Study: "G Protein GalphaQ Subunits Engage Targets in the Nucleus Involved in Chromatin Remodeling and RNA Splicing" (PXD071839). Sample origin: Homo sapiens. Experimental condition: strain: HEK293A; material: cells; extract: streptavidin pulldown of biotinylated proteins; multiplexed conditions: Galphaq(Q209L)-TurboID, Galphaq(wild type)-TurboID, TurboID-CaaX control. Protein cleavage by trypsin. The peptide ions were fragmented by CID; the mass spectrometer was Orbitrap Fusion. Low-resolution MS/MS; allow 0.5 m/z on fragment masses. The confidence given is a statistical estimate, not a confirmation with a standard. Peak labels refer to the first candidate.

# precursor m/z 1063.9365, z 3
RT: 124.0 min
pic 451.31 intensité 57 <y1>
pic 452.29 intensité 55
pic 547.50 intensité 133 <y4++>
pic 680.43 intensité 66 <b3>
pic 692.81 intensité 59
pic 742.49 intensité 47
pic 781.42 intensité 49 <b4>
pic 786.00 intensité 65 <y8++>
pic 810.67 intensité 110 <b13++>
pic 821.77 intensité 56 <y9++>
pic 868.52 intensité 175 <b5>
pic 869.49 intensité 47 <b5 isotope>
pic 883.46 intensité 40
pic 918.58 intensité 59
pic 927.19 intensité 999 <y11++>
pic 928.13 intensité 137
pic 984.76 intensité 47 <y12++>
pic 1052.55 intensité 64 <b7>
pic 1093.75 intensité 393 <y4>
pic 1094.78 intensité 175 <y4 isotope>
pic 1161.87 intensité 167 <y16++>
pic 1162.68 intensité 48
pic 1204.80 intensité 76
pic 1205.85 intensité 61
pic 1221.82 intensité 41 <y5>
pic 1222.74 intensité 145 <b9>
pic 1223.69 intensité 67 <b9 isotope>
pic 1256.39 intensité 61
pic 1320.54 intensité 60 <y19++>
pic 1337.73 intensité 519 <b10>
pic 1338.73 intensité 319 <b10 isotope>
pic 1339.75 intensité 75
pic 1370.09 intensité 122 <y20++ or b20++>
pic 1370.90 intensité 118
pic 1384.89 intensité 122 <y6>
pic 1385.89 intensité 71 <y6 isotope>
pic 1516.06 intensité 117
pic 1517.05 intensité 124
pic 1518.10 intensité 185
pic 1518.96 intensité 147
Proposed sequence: [TMTpro]-FVETSPSGLDPNASVYQPLK[TMTpro]K[TMTpro]
Certainty: 99%
Could also be: none
Mods: a TMTpro tag on the N-terminus, a TMTpro tag on K20 and a TMTpro tag on K21
Formula: C127[13C]21H236N28[15N]6O42
Theoretical neutral mass: 3188.7903 Da
Mass error: -0.8 ppm
Backbone bonds with an ion: 13 of 20
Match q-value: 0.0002
Protein: Macoilin (MACO1, Q8N5G2)
Position in protein: 644-664
Precursor neutral mass: 3188.788 Da